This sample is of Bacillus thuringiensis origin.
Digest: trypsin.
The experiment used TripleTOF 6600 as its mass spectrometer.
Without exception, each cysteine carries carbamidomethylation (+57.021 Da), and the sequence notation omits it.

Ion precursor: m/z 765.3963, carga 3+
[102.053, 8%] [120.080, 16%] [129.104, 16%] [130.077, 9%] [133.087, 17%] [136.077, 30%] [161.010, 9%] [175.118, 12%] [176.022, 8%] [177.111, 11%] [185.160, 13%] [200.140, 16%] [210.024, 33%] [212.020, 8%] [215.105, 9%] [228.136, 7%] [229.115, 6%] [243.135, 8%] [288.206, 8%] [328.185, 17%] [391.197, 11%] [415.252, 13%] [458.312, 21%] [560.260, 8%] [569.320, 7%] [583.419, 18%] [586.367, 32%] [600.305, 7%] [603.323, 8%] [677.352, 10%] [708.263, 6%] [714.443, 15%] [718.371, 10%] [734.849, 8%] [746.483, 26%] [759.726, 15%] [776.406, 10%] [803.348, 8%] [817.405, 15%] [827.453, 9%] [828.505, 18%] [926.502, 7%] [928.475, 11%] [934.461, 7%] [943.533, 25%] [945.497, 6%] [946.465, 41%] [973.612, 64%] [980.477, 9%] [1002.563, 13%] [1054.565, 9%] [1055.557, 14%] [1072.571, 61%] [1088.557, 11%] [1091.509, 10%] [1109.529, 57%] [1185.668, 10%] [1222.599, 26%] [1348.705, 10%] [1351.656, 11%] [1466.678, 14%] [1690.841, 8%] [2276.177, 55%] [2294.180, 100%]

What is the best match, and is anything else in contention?
EGFIRDVEYIEDNKQGILR
Conf.: 99%

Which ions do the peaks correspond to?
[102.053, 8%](a1) [120.080, 16%](imm. F) [129.104, 16%](?) [130.077, 9%](?) [133.087, 17%](?) [136.077, 30%](imm. Y) [161.010, 9%](?) [175.118, 12%](y1) [176.022, 8%](?) [177.111, 11%](?) [185.160, 13%](?) [200.140, 16%](?) [210.024, 33%](?) [212.020, 8%](?) [215.105, 9%](?) [228.136, 7%](?) [229.115, 6%](?) [243.135, 8%](int IE) [288.206, 8%](y2) [328.185, 17%](?) [391.197, 11%](?) [415.252, 13%](?) [458.312, 21%](y4) [560.260, 8%](?) [569.320, 7%](?) [583.419, 18%](?) [586.367, 32%](y5) [600.305, 7%](?) [603.323, 8%](b5) [677.352, 10%](?) [708.263, 6%](?) [714.443, 15%](?) [718.371, 10%](?) [734.849, 8%](?) [746.483, 26%](?) [759.726, 15%](parent-NH3^3) [776.406, 10%](?) [803.348, 8%](?) [817.405, 15%](b7) [827.453, 9%](?) [828.505, 18%](y7) [926.502, 7%](y8-NH3) [928.475, 11%](?) [934.461, 7%](?) [943.533, 25%](y8) [945.497, 6%](?) [946.465, 41%](b8) [973.612, 64%](?) [980.477, 9%](?) [1002.563, 13%](?) [1054.565, 9%](y17^2) [1055.557, 14%](y9-NH3) [1072.571, 61%](y9) [1088.557, 11%](?) [1091.509, 10%](b9-H2O) [1109.529, 57%](b9) [1185.668, 10%](y10) [1222.599, 26%](b10) [1348.705, 10%](y11) [1351.656, 11%](b11) [1466.678, 14%](b12) [1690.841, 8%](?) [2276.177, 55%](?) [2294.180, 100%](parent)

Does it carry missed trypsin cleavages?
Total missed: 2 (after R5 and K14).

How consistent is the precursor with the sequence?
The error is -1.4 ppm relative to the theoretical m/z of 765.3974.

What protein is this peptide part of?
Small ribosomal subunit protein uS8 (rpsH, Q6HPP4), residues 43 to 61.